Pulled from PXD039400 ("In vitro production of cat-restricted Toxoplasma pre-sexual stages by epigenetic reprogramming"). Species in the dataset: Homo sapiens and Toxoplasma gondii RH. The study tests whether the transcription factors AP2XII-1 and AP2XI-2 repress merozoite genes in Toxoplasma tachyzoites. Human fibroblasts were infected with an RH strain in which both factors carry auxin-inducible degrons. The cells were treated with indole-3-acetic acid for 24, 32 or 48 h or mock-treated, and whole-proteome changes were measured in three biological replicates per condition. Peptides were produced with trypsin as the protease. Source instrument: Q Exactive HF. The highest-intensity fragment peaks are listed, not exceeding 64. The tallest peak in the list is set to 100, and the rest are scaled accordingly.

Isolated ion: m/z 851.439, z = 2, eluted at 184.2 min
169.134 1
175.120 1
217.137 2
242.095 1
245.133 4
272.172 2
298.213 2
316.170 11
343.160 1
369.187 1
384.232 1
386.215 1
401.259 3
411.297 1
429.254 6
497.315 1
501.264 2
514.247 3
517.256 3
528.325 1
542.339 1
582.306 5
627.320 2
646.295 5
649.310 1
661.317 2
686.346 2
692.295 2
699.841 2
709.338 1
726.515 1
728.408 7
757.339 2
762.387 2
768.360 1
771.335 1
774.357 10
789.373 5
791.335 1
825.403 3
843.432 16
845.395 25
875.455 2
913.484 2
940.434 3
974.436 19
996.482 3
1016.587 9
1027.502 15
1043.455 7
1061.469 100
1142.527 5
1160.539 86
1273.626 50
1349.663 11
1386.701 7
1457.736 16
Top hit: LMALLVSEAQEMNPR, probability 99%
Modified residues: none
Formula: C72H124N20O23S2
Explained intensity: 76%
Cleavages seen: 13 of 14
Organism: Toxoplasma gondii
Measured neutral mass: 1700.863 Da
Peak labels: y1 = 175.120, y2 = 272.172, y3 = 386.215, y4 = 517.256, y5 = 646.295, y6 = 774.357, y7 = 845.395, y8 = 974.436, y9 = 1061.469, y10 = 1160.539, y11 = 1273.626, y12 = 1386.701, y13 = 1457.736, b2 = 245.133, b3 = 316.170, b4 = 429.254, b5 = 542.339, y3-NH3 = 369.187, y9-H2O = 1043.455, y10-H2O = 1142.527, a2 = 217.137, a4 = 401.259, internal ALL = 298.213